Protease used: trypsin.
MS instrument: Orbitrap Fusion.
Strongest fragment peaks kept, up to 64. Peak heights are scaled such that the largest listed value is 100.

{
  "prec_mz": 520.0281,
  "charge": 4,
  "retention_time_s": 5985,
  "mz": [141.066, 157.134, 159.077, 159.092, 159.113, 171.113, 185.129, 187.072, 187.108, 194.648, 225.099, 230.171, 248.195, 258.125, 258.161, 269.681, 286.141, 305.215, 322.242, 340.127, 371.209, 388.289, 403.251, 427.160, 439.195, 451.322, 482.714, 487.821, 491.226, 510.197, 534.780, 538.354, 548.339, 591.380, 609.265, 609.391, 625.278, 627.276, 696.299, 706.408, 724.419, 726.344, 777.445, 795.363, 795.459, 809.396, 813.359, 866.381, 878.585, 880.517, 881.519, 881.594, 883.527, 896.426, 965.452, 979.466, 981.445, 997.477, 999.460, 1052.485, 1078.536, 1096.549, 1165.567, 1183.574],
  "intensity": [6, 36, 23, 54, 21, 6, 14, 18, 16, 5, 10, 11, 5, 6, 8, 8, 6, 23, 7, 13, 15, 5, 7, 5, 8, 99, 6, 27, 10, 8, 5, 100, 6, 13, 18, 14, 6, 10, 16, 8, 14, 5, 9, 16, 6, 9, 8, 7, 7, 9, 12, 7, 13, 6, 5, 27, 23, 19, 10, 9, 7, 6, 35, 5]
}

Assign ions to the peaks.
AS-H2O internal: 141.07
a2: 157.13
AS internal: 159.08
imm. W: 159.09
VS-CO internal: 159.11
VA internal: 171.11
b2: 185.13
AD internal: 187.07
VS internal: 187.11
SH internal: 225.10
AW internal: 258.13
y2(2+): 269.68
VAD internal: 286.14
whole tag: 305.22
SHD internal: 340.13
b3: 371.21
SHDS internal: 427.16
VSHD internal: 439.20
y1: 451.32
y2: 538.35
y3-H2O: 591.38
y3: 609.39
y4-H2O: 706.41
y4: 724.42
y5-H2O: 777.45
y5: 795.46
b7: 809.40
b8: 896.43
b9-H2O: 979.47
b9: 997.48
b10-H2O: 1078.54
b10: 1096.55
b11-H2O: 1165.57
b11: 1183.57

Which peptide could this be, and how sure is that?
1. LAWVSHDSTVSVADASK[+304.2071]: 0.99

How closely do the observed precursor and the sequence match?
The theoretical value, m/z 520.0276, yields a relative error of +1.0 ppm.

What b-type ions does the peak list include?
b2, b3, b7, b8, b9, b10 and b11.

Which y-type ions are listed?
y1, y2, y3, y4 and y5.

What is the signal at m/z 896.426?
The peak at m/z 896.426 comes from b8, that is, the first 8 residues (LAWVSHDS), charge 1+.